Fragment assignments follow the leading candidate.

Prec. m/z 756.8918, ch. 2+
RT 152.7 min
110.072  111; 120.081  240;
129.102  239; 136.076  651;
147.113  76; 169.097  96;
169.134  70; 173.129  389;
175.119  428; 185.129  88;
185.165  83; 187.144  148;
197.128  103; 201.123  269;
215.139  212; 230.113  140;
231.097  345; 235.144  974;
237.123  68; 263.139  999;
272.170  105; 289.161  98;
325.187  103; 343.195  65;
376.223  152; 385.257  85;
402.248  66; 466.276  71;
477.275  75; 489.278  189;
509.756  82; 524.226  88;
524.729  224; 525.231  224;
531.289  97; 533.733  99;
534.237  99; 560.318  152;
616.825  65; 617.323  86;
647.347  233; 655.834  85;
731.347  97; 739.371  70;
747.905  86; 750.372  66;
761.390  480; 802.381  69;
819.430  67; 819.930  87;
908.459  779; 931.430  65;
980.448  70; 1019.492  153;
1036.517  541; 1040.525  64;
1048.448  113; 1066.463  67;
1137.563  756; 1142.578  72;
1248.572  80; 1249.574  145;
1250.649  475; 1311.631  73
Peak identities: y1 +R at 175.119, y2 +N at 289.161, y3 +L at 402.248, y4 +S at 489.278, y5 +A at 560.318, y6 +S at 647.347, y7 +N at 761.390, y8 +F at 908.459, y9 +Q at 1036.517, y10 +T at 1137.563, y11 +L at 1250.649, b2 +YV at 263.139, b3 +L at 376.223, b4 +T at 477.275, y9-NH3 at 1019.492, y9-H2O^2 at 509.756, y11-H2O^2 at 616.825, a2 at 235.144, internal-SL-CO at 173.129, internal-LT-CO at 187.144, internal-LT-H2O at 197.128, internal-SL at 201.123, internal-LT at 215.139, internal-TQ at 230.113, internal-LTQ-H2O at 325.187, internal-LTQ at 343.195, immonium F at 120.081, immonium Y at 136.076, y11-H2O^2+i at 617.323
Possible peptides:
  YVLTQFNSASLNR (0.99)
Elemental formula: C67H105N19O21
Backbone bonds with an ion: 11 of 12
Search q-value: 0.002
Neutral mass: 1511.769 Da

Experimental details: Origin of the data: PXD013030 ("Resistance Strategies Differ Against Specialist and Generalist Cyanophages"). Sample details: organism: Synechococcus; treatment: cyanophage infection. Protein cleavage by trypsin. The instrument was Q Exactive, and the fragmentation method was HCD.